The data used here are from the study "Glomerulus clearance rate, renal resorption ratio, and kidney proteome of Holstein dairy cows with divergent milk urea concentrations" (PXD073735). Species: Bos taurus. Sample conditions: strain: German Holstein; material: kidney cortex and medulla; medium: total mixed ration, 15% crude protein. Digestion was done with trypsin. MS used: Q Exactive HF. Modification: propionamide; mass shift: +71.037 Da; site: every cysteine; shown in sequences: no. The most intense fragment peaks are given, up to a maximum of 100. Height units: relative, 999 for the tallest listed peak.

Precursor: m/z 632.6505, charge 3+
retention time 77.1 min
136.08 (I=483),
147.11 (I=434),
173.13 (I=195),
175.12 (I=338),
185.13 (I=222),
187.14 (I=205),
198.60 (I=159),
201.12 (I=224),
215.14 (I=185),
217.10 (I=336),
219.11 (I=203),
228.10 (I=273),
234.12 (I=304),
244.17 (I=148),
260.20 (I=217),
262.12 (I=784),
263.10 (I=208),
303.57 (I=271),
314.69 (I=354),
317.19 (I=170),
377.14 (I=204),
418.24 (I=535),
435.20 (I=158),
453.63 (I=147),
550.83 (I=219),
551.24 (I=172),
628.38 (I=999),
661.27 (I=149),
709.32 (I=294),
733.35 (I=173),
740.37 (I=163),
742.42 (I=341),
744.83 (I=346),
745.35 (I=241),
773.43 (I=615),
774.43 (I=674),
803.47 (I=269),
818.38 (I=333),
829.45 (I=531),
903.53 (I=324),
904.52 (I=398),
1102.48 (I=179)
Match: YGMTEIGMALSNPLTAAR
Confidence: 90%
Modified residues: none
Chemical formula: C81H134N22O26S2
Monoisotopic mass: 1894.9281 Da
Precursor mass error: +0.8 ppm
Share of listed intensity explained: 28%
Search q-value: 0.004
From protein: Malonate--CoA ligase ACSF3, mitochondrial (ACSF3, Q58DN7)
Organism: Bos taurus
Observed mass: 1894.930 Da
Order not shown by the fragments: Y1-L10, P13-L14
Peak identities:
628.38	y(6)
418.24	y(4)
829.45	y(8)
136.08	imm(Y)
314.69	y(6)²⁺
742.42	y(7)
175.12	y(1)
317.19	y(3)